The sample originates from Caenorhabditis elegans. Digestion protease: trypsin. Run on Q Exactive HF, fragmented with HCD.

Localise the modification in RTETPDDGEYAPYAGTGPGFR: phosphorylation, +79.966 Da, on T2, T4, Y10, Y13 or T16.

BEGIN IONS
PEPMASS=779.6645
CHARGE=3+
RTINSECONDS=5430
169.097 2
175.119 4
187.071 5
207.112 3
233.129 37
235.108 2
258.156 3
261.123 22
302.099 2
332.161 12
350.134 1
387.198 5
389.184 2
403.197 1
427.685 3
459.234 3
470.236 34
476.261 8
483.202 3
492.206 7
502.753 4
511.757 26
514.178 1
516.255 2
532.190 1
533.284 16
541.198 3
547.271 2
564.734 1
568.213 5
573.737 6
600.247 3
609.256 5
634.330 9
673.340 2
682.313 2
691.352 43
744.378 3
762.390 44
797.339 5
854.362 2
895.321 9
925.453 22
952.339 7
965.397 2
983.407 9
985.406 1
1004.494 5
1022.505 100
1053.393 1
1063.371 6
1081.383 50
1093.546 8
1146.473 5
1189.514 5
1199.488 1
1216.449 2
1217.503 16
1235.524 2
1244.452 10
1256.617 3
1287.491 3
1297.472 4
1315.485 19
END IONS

Ion(s) b2 at 258.156 and b3 at 387.198: match for T4, no match for T2. The site that agrees with b7 at 895.321, b8 at 952.339 and b9 at 1081.383 is T4 and not Y10. Fits T4, not Y13: y10++ at 511.757, y10 at 1022.505 and b9 at 1081.383. The modified residue is T4: RTET(+79.97)PDDGEYAPYAGTGPGFR.

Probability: 99%
Fragment matches:
m/z 169.097: int. AP
m/z 175.119: y1
m/z 187.071: int. GE
m/z 207.112: int. YA-CO
m/z 233.129: int. PY-CO
m/z 235.108: int. YA
m/z 258.156: b2
m/z 261.123: int. PY
m/z 302.099: int. DGE
m/z 332.161: int. YAP
m/z 350.134: int. GEY
m/z 387.198: b3
m/z 389.184: int. PYAG
m/z 403.197: int. APYA
m/z 427.685: b8-H3PO4++
m/z 459.234: y4-NH3
m/z 470.236: b4-H3PO4
m/z 476.261: y4
m/z 492.206: b9-H3PO4++
m/z 502.753: y10-H2O++
m/z 511.757: y10++
m/z 514.178: int. PDDGE
m/z 516.255: y5-NH3
m/z 532.190: b9-H2O++
m/z 533.284: y5
m/z 541.198: b9++
m/z 547.271: y11++
m/z 568.213: b4
m/z 573.737: b10-H3PO4++
m/z 609.256: b11-H3PO4++
m/z 634.330: y6
m/z 673.340: y7-H2O
m/z 682.313: b6-H3PO4
m/z 691.352: y7
m/z 744.378: y8-H2O
m/z 762.390: y8
m/z 797.339: b7-H3PO4
m/z 854.362: b8-H3PO4
m/z 895.321: b7
m/z 925.453: y9
m/z 952.339: b8
m/z 983.407: b9-H3PO4
m/z 1004.494: y10-H2O
m/z 1022.505: y10
m/z 1053.393: a9
m/z 1063.371: b9-H2O
m/z 1081.383: b9
m/z 1093.546: y11
m/z 1146.473: b10-H3PO4
m/z 1216.449: a10
m/z 1217.503: b11-H3PO4
m/z 1244.452: b10
m/z 1256.617: y12
m/z 1287.491: a11
m/z 1297.472: b11-H2O
m/z 1315.485: b11